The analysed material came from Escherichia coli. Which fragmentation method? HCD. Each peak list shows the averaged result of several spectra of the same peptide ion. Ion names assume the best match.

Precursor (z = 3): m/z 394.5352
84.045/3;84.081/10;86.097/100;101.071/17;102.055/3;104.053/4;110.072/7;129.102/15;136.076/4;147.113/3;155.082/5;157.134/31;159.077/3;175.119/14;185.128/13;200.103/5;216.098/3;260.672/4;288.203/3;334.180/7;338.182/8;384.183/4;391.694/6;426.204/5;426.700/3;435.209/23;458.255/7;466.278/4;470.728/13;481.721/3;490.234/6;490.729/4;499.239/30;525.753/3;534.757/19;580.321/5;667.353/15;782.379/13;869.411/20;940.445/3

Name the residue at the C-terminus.
R, that is, arginine.

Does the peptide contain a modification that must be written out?
No, none to report.

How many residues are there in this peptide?
Residues: 11.

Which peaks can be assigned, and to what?
imm. K-NH3 = 84.08, imm. L/I = 86.10, imm. Y = 136.08, a2 = 157.13, internal-AS = 159.08, y1 = 175.12, b2 = 185.13, internal-AGA = 200.10, internal-GAS = 216.10, y5^2 = 334.18, y2 = 338.18, y6^2 = 391.69, y7-H2O^2 = 426.20, y7-NH3^2 = 426.70, y7^2 = 435.21, y3 = 466.28, y8^2 = 470.73, y9-H2O^2 = 490.23, y9-NH3^2 = 490.73, y9^2 = 499.24, y10-H2O^2 = 525.75, y10^2 = 534.76, y4 = 580.32, y5 = 667.35, y6 = 782.38, y7 = 869.41, y8 = 940.45

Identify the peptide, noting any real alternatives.
- LAGASDSNKYR (prob. 0.99)

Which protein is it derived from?
Bifunctional aspartokinase/homoserine dehydrogenase 2 (metL, P00562), residues 574 to 584.

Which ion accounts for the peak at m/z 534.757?
The peak at m/z 534.757 is assigned to y10^2, which represents the last 10 residues (AGASDSNKYR), charge 2+.